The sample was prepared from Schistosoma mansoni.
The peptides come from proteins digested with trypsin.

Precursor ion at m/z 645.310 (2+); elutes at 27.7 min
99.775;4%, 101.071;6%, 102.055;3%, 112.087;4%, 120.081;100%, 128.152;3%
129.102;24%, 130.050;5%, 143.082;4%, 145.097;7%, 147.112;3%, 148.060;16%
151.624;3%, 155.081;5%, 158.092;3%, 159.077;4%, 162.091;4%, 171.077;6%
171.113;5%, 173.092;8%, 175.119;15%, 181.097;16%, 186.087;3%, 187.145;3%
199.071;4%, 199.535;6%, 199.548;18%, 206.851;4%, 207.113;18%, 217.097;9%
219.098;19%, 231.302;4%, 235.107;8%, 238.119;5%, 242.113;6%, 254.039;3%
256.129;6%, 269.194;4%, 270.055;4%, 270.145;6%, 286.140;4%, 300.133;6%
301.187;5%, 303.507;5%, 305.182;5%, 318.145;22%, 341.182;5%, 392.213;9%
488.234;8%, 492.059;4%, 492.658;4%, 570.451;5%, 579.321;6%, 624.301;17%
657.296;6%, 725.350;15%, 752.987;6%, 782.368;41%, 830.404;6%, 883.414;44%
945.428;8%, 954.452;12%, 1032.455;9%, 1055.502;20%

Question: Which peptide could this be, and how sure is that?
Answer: FSTATGTTMSSAK
Probability: 90%
Alternatives: n/a

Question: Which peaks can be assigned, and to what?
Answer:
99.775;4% [?], 101.071;6% [?], 102.055;3% [?], 112.087;4% [?], 120.081;100% [imm F], 128.152;3% [?]
129.102;24% [y1-18], 130.050;5% [?], 143.082;4% [?], 145.097;7% [int(TA-28)], 147.112;3% [y1], 148.060;16% [?]
151.624;3% [?], 155.081;5% [int(TA-18)], 158.092;3% [?], 159.077;4% [int(TG)], 162.091;4% [?], 171.077;6% [?]
171.113;5% [?], 173.092;8% [int(TA)], 175.119;15% [?], 181.097;16% [?], 186.087;3% [?], 187.145;3% [?]
199.071;4% [?], 199.535;6% [?], 199.548;18% [?], 206.851;4% [?], 207.113;18% [a2], 217.097;9% [b2-18]
219.098;19% [?], 231.302;4% [?], 235.107;8% [b2], 238.119;5% [?], 242.113;6% [?], 254.039;3% [?]
256.129;6% [?], 269.194;4% [?], 270.055;4% [?], 270.145;6% [?], 286.140;4% [?], 300.133;6% [?]
301.187;5% [?], 303.507;5% [?], 305.182;5% [y3], 318.145;22% [b3-18], 341.182;5% [?], 392.213;9% [y4]
488.234;8% [?], 492.059;4% [?], 492.658;4% [?], 570.451;5% [?], 579.321;6% [?], 624.301;17% [y6]
657.296;6% [?], 725.350;15% [y7], 752.987;6% [?], 782.368;41% [y8], 830.404;6% [?], 883.414;44% [y9]
945.428;8% [?], 954.452;12% [y10], 1032.455;9% [?], 1055.502;20% [y11]

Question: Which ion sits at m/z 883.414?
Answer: m/z 883.414: y9, the last 9 residues (TGTTMSSAK), charge 1+.